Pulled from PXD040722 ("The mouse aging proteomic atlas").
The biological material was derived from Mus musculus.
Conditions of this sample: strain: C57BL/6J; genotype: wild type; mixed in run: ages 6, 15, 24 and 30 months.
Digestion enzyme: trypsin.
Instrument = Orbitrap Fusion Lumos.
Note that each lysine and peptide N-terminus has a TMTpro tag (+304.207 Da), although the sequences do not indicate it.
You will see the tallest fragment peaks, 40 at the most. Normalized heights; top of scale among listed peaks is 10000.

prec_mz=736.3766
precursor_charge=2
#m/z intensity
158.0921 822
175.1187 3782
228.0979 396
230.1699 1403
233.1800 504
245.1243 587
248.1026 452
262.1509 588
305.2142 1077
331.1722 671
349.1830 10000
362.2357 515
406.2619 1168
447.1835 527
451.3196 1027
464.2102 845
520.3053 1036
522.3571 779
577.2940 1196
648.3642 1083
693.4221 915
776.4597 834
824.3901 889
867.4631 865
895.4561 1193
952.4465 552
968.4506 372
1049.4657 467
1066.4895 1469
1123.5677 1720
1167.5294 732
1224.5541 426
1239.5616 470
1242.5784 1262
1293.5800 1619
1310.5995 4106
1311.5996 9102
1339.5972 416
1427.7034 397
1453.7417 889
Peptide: TNQGW[Trp->Kynurenin]LDSSR (fairly high, 90%)
Elemental formula: C55[13C]7H99N17[15N]2O22; Monoisotopic mass: 1470.7388 Da; Bond coverage: 8 of 9; Protein: Fermitin family homolog 2 (Fermt2, Q8CIB5); Position in protein: 248-257; Order taken from the database: G4-W5
Assigned peaks:
158.0921  y1-NH3
175.1187  y1
245.1243  y2-NH3
248.1026  internal-GW[Trp->Kynurenin]
262.1509  y2
305.2142  tag ion
331.1722  y3-H2O
349.1830  y3
406.2619  b1
447.1835  y4-NH3
464.2102  y4
520.3053  b2
577.2940  y5
648.3642  b3
824.3901  y7
867.4631  a5
895.4561  b5
952.4465  y8
1049.4657  y9-NH3
1066.4895  y9
1123.5677  b7